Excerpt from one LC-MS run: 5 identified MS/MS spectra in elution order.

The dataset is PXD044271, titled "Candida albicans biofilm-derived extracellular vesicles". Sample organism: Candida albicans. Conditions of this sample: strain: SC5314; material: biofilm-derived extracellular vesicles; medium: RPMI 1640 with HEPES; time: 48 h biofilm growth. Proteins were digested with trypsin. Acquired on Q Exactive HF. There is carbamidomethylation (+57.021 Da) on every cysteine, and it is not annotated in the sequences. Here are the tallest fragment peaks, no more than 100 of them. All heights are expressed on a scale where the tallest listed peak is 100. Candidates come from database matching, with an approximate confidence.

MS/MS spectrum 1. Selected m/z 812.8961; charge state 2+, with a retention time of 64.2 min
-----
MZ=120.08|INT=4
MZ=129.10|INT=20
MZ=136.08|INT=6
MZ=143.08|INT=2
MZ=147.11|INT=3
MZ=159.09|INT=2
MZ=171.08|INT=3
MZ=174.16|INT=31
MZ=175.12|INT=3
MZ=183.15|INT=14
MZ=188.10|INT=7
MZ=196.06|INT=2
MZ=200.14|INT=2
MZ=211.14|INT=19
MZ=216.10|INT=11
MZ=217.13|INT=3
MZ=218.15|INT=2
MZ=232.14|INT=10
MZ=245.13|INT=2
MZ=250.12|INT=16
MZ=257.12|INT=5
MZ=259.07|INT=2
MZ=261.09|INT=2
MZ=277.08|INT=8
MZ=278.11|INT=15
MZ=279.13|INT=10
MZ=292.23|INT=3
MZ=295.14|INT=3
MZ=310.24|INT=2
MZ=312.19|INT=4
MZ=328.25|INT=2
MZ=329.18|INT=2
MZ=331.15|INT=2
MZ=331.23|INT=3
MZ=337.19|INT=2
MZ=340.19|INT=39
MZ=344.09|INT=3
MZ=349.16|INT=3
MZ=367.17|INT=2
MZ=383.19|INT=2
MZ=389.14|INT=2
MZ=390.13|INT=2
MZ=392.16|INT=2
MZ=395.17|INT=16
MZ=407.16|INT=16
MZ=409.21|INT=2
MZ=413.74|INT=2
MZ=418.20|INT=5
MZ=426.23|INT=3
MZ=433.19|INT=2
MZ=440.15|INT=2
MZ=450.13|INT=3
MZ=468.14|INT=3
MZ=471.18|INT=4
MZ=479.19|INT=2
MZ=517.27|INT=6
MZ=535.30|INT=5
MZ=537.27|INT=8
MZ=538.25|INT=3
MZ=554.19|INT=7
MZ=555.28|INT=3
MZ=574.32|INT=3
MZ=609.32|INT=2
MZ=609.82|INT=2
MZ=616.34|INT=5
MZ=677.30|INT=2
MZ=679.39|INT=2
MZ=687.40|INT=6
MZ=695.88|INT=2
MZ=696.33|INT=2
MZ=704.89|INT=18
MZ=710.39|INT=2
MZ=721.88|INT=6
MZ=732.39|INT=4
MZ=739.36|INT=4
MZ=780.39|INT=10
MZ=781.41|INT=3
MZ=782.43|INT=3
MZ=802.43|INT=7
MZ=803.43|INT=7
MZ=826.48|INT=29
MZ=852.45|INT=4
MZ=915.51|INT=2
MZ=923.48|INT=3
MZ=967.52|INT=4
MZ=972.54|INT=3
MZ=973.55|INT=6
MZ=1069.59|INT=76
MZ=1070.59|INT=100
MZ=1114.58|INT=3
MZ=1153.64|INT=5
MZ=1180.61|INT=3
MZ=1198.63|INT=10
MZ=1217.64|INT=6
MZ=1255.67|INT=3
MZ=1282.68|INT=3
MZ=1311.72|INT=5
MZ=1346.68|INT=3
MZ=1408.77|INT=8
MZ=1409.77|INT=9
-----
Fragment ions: 175.12 y1 | 232.14 y2 | 418.20 y4 | 517.27 y5 | 616.34 y6 | 826.48 y8 | 413.74 y8++ | 973.55 y9 | 1070.59 y10 | 1217.64 y11 | 609.32 y11++ | 1346.68 y12 | 278.11 b2 | 407.16 b3 | 554.19 b4 | 1153.64 y11-CH4SO | 1282.68 y12-CH4SO | 261.09 b2-NH3 | 389.14 b3-H2O | 390.13 b3-NH3 | 250.12 a2 | 780.39 precursor-CH4SO++ | 392.16 int M[Oxidation]PF | 440.15 int YEM[Oxidation] | 120.08 immonium F | 136.08 immonium Y | 609.82 y11++ iso1
Call: NYEM[Oxidation]PFPIVVADGR selected as M+1 - 99%
Calculated monoisotopic mass: 1622.7763 Da
Protein match: Lysophospholipase (PLB3, A0A1D8PU17)
Position in protein: 245-258
Protein's organism: Candida albicans
Measured neutral mass: 1623.778 Da (M+1 peak)

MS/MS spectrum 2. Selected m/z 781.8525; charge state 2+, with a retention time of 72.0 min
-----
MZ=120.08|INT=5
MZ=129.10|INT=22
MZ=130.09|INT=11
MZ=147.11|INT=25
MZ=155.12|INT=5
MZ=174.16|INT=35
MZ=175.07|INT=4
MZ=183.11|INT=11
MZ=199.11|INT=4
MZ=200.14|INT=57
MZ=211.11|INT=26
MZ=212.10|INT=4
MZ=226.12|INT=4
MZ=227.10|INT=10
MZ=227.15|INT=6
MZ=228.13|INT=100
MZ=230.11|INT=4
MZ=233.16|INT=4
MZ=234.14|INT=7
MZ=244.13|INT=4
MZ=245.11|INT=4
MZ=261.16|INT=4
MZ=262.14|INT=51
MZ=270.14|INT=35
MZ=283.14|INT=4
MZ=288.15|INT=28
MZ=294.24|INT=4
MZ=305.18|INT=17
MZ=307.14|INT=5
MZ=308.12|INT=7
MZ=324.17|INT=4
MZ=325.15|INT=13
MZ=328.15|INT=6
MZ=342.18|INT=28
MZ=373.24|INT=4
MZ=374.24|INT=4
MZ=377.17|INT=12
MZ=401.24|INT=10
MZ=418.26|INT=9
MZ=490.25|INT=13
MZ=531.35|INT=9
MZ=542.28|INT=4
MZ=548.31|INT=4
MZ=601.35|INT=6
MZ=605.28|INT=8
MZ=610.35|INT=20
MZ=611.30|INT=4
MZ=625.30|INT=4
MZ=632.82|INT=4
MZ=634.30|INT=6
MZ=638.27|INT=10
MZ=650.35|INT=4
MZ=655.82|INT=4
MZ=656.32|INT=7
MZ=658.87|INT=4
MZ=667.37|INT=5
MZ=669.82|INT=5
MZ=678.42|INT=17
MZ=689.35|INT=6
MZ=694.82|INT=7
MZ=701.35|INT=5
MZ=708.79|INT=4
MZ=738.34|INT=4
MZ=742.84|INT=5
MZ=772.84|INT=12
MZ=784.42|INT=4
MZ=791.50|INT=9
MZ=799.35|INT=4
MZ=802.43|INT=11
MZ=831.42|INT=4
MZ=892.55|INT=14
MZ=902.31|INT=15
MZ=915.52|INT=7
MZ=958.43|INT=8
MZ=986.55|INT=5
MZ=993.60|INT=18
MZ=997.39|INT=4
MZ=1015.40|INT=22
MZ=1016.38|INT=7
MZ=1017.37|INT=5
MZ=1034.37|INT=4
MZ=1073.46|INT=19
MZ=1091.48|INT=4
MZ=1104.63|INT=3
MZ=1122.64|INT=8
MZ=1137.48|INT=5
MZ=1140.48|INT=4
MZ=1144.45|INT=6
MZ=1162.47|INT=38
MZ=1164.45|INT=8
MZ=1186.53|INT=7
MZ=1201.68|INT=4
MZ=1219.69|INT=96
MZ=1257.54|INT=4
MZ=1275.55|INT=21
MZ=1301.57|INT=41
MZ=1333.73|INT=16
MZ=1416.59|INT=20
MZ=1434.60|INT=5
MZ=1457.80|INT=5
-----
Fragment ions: 147.11 y1 | 262.14 y2 | 377.17 y3 | 490.25 y4 | 605.28 y5 | 902.31 y7 | 1015.40 y8 | 1162.47 y9 | 1275.55 y10 | 638.27 y10++ | 694.82 y11++ | 738.34 y12++ | 175.07 b2 | 288.15 b3 | 401.24 b4 | 548.31 b5 | 958.43 b8 | 1073.46 b9 | 1186.53 b10 | 1301.57 b11 | 1416.59 b12 | 129.10 y1-H2O | 130.09 y1-NH3 | 244.13 y2-H2O | 245.11 y2-NH3 | 997.39 y8-H2O | 1144.45 y9-H2O | 1257.54 y10-H2O | 270.14 b3-H2O | 373.24 a4 | 772.84 precursor-H2O++ | 374.24 int ILF | 120.08 immonium F
Call: SSILFLCDDLDDK and a sodium ion in place of a proton (+21.982 Da), position not fixed by the fragments - 90%
Protein match: pH-regulated antigen PRA1 (PRA1, P87020)
Position in protein: 109-121
Protein's organism: Candida albicans
Measured neutral mass: 1561.690 Da

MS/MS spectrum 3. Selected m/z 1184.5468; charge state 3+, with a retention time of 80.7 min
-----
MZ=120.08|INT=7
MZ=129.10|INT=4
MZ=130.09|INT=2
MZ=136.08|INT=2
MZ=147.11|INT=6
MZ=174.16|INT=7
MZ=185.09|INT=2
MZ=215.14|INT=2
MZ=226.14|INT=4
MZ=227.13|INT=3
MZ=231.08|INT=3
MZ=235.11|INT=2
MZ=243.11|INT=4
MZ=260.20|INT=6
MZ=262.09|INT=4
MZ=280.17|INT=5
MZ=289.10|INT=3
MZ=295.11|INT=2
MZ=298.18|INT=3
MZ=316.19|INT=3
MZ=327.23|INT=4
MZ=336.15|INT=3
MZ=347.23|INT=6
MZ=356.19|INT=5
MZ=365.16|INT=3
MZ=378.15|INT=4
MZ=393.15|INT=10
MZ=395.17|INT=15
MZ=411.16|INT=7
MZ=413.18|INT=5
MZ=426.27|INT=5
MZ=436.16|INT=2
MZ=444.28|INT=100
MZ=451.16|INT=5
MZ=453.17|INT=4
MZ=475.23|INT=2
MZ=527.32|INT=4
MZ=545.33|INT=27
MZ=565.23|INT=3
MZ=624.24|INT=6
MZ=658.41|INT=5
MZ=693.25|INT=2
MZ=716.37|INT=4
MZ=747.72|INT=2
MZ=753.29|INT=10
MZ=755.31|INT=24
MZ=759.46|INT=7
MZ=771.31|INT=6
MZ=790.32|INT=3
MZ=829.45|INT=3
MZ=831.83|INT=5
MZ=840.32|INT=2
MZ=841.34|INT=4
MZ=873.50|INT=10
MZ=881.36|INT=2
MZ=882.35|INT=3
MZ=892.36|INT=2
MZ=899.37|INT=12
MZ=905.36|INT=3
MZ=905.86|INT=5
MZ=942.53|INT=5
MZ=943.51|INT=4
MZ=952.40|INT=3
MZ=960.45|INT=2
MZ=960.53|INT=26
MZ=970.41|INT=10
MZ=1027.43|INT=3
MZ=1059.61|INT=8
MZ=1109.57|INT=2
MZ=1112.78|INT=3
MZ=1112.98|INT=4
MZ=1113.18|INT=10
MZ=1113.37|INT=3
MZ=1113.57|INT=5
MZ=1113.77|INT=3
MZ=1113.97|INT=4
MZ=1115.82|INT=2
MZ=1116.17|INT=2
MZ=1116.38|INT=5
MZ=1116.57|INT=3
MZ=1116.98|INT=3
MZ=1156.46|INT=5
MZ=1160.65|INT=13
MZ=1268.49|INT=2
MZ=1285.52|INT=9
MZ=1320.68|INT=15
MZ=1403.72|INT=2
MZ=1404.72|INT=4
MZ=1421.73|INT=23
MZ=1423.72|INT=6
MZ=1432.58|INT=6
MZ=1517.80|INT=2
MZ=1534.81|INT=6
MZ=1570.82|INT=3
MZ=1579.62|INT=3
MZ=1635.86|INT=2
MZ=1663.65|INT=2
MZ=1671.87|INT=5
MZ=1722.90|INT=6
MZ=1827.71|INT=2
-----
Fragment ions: 147.11 y1 | 260.20 y2 | 347.23 y3 | 444.28 y4 | 545.33 y5 | 658.41 y6 | 759.46 y7 | 873.50 y8 | 960.53 y9 | 1059.61 y10 | 1160.65 y11 | 1320.68 y12 | 1421.73 y13 | 1534.81 y14 | 1635.86 y15 | 1722.90 y16 | 235.11 b2 | 336.15 b3 | 624.24 b5 | 771.31 b6 | 899.37 b7 | 970.41 b8 | 1027.43 b9 | 1156.46 b10 | 1285.52 b11 | 1432.58 b12 | 1579.62 b13 | 129.10 y1-H2O | 130.09 y1-NH3 | 426.27 y4-H2O | 527.32 y5-H2O | 942.53 y9-H2O | 943.51 y9-NH3 | 1403.72 y13-H2O | 881.36 b7-H2O | 882.35 b7-NH3 | 952.40 b8-H2O | 1268.49 b11-NH3 | 1663.65 b14-NH3 | 185.09 int PS | 215.14 int TL | 262.09 int TC | 280.17 int PSI-H2O | 289.10 int CQ | 295.11 int FM[Oxidation] | 298.18 int PSI | 316.19 int TLT | 436.16 int CQF | 475.23 int QFQA | 120.08 immonium F | 136.08 immonium Y | 1404.72 y13-H2O iso1
Call: YATCQFQAGEEFM[Oxidation]TFSTLTCTVSNTLTPSIK selected as M+2 - 99%
Calculated monoisotopic mass: 3548.6150 Da
Protein match: Agglutinin-like protein 3 (ALS3, Q59L12)
Position in protein: 93-123
Protein's organism: Candida albicans
Measured neutral mass: 3550.619 Da (M+2 peak)

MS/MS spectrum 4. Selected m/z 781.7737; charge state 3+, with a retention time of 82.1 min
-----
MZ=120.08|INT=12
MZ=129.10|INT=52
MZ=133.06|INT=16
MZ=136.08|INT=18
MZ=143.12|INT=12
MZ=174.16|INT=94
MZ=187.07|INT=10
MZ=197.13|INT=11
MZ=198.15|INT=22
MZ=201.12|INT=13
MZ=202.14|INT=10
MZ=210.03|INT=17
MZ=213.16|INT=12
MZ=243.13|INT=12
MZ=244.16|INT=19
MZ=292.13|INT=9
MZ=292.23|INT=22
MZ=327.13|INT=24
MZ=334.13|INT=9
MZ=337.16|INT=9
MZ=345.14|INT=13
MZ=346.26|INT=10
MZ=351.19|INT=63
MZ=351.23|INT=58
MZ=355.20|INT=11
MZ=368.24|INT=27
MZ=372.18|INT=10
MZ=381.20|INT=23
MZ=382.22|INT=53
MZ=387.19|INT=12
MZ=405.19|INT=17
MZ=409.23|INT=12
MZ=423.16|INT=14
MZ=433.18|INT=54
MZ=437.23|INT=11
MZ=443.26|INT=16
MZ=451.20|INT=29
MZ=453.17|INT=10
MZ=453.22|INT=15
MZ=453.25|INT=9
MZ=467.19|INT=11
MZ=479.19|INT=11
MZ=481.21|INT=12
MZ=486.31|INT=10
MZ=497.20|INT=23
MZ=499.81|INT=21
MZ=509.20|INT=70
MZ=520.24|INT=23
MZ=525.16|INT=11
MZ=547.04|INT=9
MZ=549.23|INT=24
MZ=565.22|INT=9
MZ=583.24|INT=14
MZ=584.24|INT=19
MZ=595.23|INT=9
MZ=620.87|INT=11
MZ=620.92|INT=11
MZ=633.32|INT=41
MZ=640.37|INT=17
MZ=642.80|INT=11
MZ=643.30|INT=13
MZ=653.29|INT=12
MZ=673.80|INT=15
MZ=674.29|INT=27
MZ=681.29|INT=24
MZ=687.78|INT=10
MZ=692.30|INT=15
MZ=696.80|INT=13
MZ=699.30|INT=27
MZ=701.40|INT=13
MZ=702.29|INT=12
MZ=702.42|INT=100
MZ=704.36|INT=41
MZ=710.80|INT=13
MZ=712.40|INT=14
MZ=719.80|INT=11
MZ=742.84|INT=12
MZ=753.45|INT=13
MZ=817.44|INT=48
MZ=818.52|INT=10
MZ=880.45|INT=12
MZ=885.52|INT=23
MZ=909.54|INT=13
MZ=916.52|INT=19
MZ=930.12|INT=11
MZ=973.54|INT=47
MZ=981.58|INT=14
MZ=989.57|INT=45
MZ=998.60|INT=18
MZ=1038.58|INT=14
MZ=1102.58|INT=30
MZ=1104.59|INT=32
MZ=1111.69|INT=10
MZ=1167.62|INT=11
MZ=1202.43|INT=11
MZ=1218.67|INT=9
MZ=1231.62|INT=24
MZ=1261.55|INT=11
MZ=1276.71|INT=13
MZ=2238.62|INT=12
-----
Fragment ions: 244.16 y2 | 520.24 y4 | 633.32 y5 | 704.36 y6 | 817.44 y7 | 409.23 y7++ | 916.52 y8 | 973.54 y9 | 1102.58 y10 | 1231.62 y11 | 292.13 b2 | 885.52 b8 | 443.26 b8++ | 998.60 b9 | 499.81 b9++ | 1111.69 b10 | 620.87 b11++ | 129.10 y1-H2O | 355.20 y3-H2O | 640.37 y6-CH4SO | 753.45 y7-CH4SO | 909.54 y9-CH4SO | 1038.58 y10-CH4SO | 1167.62 y11-CH4SO | 712.40 b6-NH3 | 981.58 b9-NH3 | 372.18 int IEE | 136.08 immonium Y
Call: QYKPVLVGLIEEGVLALM[Oxidation]EPK selected as M+1 - 99%
Calculated monoisotopic mass: 2341.2967 Da
Protein match: V-type proton ATPase subunit E (VMA4, O94072)
Position in protein: 111-131
Protein's organism: Candida albicans
Measured neutral mass: 2342.299 Da (M+1 peak)

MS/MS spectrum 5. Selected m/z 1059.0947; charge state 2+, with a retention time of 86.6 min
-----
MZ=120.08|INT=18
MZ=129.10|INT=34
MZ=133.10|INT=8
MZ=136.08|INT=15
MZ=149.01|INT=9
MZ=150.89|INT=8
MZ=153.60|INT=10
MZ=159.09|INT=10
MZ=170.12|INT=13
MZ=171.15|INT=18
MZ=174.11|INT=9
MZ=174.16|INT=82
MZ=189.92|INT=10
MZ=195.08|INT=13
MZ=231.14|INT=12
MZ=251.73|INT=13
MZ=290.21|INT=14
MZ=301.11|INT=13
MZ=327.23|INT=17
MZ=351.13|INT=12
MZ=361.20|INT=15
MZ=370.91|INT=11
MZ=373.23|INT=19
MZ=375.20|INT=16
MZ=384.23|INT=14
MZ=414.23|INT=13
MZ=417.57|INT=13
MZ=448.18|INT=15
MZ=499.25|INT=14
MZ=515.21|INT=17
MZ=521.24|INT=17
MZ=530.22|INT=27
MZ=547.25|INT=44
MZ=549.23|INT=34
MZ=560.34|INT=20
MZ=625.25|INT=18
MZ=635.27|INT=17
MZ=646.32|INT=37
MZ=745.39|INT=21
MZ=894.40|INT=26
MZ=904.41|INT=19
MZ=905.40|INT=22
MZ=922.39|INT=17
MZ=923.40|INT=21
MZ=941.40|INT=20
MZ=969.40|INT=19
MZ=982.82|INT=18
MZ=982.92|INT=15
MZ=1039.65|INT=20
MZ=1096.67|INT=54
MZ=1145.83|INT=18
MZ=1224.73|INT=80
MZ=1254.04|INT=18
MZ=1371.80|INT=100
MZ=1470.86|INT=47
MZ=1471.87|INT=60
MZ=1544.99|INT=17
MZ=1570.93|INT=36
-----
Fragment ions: 560.34 y6 | 1039.65 y11 | 1096.67 y12 | 1224.73 y14 | 1371.80 y15 | 1470.86 y16 | 448.18 b4 | 547.25 b5 | 646.32 b6 | 745.39 b7 | 129.10 y1-H2O | 530.22 b5-NH3 | 301.11 int GEN | 375.20 int VFGA | 120.08 immonium F | 1471.87 y16 iso1
Call: FGENVVVFGAGPVGLLTAAVAK selected as M+1 - 90%
Calculated monoisotopic mass: 2115.1728 Da
Protein match: L-iditol 2-dehydrogenase (XYL2, A0A1D8PUB4)
Position in protein: 174-195
Protein's organism: Candida albicans
Measured neutral mass: 2116.175 Da (M+1 peak)